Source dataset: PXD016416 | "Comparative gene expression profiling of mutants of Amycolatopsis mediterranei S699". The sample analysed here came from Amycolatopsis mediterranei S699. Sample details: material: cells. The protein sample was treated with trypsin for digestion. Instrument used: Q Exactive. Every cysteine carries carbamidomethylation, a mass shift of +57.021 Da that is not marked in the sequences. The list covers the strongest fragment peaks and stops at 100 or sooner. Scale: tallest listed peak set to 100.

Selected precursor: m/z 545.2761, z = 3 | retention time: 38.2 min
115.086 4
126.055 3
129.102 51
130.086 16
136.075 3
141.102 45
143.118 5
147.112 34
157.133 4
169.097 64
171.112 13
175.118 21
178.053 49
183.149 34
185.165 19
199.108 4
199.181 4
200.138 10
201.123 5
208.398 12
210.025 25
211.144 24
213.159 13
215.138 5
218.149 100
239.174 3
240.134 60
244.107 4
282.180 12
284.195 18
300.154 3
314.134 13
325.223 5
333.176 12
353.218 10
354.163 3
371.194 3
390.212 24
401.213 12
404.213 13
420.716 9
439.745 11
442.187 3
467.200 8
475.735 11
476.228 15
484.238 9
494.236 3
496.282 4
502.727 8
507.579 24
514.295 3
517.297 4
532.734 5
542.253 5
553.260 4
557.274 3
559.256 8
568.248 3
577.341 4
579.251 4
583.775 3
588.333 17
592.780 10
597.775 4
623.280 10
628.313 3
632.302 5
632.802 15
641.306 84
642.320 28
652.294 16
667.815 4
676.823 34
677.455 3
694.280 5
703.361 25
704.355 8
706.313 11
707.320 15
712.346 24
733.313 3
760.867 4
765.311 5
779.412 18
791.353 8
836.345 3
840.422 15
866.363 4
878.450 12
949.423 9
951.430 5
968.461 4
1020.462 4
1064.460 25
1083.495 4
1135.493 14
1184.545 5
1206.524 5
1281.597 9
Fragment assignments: 147.112 is y1, 218.149 is y2, 333.176 is y3, 404.213 is y4, 517.297 is y5, 588.333 is y6, 703.361 is y7, 840.422 is y8, 420.716 is y8++, 1083.495 is y10, 542.253 is y10++, 1184.545 is y11, 592.780 is y11++, 1281.597 is y12, 641.306 is y12++, 676.823 is y13++, 712.346 is y14++, 760.867 is y15++, 507.579 is y15+++, 211.144 is b2, 282.180 is b3, 353.218 is b4, 129.102 is y1-H2O, 130.086 is y1-NH3, 200.138 is y2-H2O, 201.123 is y2-NH3, 475.735 is y9-H2O++, 476.228 is y9-NH3++, 583.775 is y11-H2O++, 632.302 is y12-H2O++, 667.815 is y13-H2O++, 642.320 is b13-H2O++, 183.149 is a2, 325.223 is a4, 141.102 is PA-CO internal, 169.097 is PA internal, 171.112 is PT-CO internal, 199.108 is PT internal, 240.134 is PAA internal, 300.154 is DAL internal, 314.134 is PTD internal, 371.194 is DALA internal, 553.260 is PAAPTD internal, 579.251 is PTDQH internal, 694.280 is PTDQHD internal
Peptide matches: {"LPAAPTDQHDALADAK": 0.99}
Modifications: none; Chemical formula: C70H112N20O25; Backbone bonds with an ion: 14 of 15; Source protein: 3'-5' exoribonuclease (RAM_12500, A0A9R0NUV5); Residues: 131-146; Organism: Amycolatopsis mediterranei; Precursor neutral mass: 1632.806 Da; Residues the ladder does not order: D7-Q8
Probable second peptide in the scan: VLVHQLPER (2+, m/z 545.82): 175.118 is y1, 213.159 is b2, 401.213 is y3, 514.295 is y4, 577.341 is b5, 779.412 is y6